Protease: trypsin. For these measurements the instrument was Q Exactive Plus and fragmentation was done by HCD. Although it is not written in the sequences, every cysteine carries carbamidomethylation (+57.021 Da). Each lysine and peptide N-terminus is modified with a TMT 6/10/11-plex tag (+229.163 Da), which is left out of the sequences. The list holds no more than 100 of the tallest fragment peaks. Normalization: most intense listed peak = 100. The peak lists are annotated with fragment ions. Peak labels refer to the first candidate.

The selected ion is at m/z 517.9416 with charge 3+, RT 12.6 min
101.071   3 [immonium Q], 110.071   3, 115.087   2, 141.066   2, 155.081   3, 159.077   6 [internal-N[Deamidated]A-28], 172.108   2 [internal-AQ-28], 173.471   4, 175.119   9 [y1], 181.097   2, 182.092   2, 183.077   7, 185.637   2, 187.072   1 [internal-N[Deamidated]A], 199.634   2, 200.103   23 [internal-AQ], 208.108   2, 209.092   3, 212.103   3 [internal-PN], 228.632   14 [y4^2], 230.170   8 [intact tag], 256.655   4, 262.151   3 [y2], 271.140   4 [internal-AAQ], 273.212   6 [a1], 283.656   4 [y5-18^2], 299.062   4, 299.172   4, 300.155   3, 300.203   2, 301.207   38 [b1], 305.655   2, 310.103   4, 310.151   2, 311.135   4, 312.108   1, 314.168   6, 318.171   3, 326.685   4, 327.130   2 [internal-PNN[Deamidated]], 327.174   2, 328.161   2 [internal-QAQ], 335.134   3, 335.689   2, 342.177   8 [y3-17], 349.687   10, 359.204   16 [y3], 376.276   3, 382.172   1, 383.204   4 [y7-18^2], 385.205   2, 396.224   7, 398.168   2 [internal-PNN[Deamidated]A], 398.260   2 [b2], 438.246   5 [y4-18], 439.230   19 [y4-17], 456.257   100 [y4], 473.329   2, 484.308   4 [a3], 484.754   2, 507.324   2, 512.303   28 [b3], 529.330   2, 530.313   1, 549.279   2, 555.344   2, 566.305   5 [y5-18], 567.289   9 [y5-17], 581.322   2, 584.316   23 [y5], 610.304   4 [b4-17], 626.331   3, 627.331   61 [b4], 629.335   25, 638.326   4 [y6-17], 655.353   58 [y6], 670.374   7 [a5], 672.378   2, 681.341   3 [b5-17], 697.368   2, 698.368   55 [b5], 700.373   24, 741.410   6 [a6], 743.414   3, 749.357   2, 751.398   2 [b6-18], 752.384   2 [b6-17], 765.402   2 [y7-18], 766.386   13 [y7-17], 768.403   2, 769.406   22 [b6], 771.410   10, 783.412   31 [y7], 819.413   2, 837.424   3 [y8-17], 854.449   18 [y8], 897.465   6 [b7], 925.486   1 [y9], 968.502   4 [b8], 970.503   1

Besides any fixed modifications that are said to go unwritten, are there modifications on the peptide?
Yes. Present: deamidation on N4.

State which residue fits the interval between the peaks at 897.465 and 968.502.
The separation is 71.037, consistent with alanine (A) at residue mass 71.037.

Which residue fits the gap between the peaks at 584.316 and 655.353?
The step is 71.037; alanine (A) has residue mass 71.037 and matches it.

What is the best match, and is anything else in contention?
APNN[Deamidated]AAQAQPPSR (0.98)

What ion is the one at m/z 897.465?
m/z: 897.465 | Ion: b7 | Description: the first 7 residues (APNNAAQ), charge 1+

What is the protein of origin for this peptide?
non-specific serine/threonine protein kinase (CTHT_0023350, G0S4S4, Chaetomium thermophilum), residues 475 to 487.

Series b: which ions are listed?
b1, b2, b3, b4, b5, b6, b7 and b8.